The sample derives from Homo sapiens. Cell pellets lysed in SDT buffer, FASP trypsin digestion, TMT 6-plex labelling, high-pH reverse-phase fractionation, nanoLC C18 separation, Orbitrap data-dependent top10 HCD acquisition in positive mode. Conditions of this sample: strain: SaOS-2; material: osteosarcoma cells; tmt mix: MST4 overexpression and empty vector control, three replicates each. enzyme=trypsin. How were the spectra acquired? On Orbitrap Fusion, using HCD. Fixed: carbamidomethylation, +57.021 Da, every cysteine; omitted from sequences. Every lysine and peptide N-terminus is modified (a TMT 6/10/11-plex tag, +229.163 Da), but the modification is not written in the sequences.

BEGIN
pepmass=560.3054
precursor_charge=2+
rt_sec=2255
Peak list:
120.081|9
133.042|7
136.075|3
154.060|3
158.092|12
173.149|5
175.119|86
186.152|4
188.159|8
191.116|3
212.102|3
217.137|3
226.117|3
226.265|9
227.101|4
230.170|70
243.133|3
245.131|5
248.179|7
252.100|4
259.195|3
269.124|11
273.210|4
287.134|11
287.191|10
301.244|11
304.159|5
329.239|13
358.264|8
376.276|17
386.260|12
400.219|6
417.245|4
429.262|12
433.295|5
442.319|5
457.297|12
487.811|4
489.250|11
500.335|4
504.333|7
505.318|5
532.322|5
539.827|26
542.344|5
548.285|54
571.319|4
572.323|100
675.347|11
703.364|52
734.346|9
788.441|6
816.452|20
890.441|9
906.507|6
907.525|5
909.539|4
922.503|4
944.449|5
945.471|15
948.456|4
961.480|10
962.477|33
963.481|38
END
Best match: GVADMLER
Estimated probability: 0.99
Alternatives: none
Formula: C44[13C]4H83N12[15N]O15S
Precursor error: +0.5 ppm
Cleavages seen: 7 of 7
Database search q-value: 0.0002
Protein: Integrator complex subunit 14 (INTS14, Q96SY0)
Location: 455-462
Neutral mass: 1118.596 Da
Labelled peaks: 175.119 -> y1 +R, 304.159 -> y2 +E, 417.245 -> y3 +L, 548.285 -> y4 +M, 734.346 -> y6 +AD, 287.191 -> b1 +G, 386.260 -> b2 +V, 457.297 -> b3 +A, 572.323 -> b4 +D, 703.364 -> b5 +M, 816.452 -> b6 +L, 158.092 -> y1-NH3, 287.134 -> y2-NH3, 400.219 -> y3-NH3, 259.195 -> a1, 358.264 -> a2, 217.137 -> internal-ML-CO, 243.133 -> internal-LE, 245.131 -> internal-ML, 230.170 -> whole tag